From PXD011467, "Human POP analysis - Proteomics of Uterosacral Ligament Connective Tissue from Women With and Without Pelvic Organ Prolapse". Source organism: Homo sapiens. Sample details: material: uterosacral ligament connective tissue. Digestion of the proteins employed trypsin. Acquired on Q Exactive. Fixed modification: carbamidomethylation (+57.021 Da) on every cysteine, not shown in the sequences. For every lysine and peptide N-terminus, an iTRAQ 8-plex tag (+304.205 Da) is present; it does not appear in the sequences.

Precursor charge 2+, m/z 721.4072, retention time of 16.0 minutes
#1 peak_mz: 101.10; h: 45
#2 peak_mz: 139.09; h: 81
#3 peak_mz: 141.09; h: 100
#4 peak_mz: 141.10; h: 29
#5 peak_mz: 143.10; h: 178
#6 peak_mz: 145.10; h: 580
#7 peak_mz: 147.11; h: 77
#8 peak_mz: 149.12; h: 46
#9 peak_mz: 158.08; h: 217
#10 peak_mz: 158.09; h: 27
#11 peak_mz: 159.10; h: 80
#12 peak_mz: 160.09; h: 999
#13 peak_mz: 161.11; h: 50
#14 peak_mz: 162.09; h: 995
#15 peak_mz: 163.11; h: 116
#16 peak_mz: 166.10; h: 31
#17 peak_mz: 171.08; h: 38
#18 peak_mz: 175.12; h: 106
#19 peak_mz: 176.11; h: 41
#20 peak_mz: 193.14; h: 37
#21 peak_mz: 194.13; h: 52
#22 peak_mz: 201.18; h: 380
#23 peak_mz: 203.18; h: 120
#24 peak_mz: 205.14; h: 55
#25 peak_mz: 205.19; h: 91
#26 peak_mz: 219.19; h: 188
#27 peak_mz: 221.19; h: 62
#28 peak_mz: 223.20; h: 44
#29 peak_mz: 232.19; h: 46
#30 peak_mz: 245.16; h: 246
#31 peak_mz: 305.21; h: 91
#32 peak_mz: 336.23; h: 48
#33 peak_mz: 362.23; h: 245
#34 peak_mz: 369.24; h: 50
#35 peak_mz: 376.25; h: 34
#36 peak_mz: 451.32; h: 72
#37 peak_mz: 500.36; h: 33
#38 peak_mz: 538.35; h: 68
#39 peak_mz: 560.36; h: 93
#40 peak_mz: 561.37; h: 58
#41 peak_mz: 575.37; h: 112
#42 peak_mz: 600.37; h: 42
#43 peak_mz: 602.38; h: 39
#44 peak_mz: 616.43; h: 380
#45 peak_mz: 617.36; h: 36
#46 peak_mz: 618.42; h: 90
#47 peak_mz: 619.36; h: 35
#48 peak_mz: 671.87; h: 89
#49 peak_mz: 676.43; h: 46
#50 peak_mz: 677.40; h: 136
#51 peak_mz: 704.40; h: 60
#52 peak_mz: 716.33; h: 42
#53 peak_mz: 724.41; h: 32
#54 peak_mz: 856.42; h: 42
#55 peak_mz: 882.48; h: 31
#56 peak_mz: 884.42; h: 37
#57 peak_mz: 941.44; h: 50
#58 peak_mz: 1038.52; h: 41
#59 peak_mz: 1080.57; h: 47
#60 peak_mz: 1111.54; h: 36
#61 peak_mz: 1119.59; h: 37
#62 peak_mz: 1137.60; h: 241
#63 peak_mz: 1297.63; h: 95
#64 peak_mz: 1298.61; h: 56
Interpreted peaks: 451.32 y1, 538.35 y2, 724.41 y4, 882.48 y6, 1080.57 y8, 362.23 b1, 617.36 b4, 305.21 intact tag
Top hit: GPTGTGESK
Posterior probability: 80%